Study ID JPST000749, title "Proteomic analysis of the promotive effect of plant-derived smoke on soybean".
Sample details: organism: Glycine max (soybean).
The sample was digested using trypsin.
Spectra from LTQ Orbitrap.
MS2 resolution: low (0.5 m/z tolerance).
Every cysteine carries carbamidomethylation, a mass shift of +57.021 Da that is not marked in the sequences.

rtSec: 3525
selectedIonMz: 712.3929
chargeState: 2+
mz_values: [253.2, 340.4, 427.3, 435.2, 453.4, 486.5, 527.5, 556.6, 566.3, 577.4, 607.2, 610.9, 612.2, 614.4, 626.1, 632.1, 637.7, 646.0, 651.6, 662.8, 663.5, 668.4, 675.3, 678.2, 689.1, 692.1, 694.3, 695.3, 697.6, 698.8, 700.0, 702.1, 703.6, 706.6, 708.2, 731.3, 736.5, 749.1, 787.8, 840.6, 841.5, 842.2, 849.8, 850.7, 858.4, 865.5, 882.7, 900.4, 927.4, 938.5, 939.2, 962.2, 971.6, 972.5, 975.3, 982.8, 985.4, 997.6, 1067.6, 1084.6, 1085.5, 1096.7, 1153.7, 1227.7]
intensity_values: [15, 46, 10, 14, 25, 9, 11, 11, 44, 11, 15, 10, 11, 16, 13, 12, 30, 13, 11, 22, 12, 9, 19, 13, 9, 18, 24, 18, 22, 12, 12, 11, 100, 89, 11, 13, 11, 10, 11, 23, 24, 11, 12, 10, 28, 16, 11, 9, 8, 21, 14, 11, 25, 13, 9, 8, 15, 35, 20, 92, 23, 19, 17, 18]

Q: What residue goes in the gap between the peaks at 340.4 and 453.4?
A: The two peaks differ by 113.0; this matches leucine or isoleucine (L/I), residue mass 113.1.

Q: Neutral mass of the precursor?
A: Neutral mass: 1422.771 Da; formula: (m/z − 1.00728) × 2.

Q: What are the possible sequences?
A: VPMVFNVAILSPH
Confidence in the match: very high

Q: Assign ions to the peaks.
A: 253.2 y2, 340.4 y3, 427.3 b4, 453.4 y4, 566.3 y5, 614.4 y11++, 703.6 parent-H2O++, 736.5 y7, 841.5 b8-NH3, 858.4 b8, 971.6 b9, 972.5 b9 iso1, 997.6 y9, 1067.6 b10-NH3, 1084.6 b10, 1085.5 b10 iso1, 1096.7 y10, 1153.7 b11-H2O, 1227.7 y11

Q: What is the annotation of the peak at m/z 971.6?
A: The signal at m/z 971.6 is annotated b9: the first 9 residues (VPMVFNVAI), charge 1+.

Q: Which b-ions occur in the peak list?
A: b4, b8, b9 and b10.

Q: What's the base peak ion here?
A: That's parent-H2O++ at m/z 703.6, in other words the whole peptide after loss of water.

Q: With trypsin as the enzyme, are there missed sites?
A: No, none.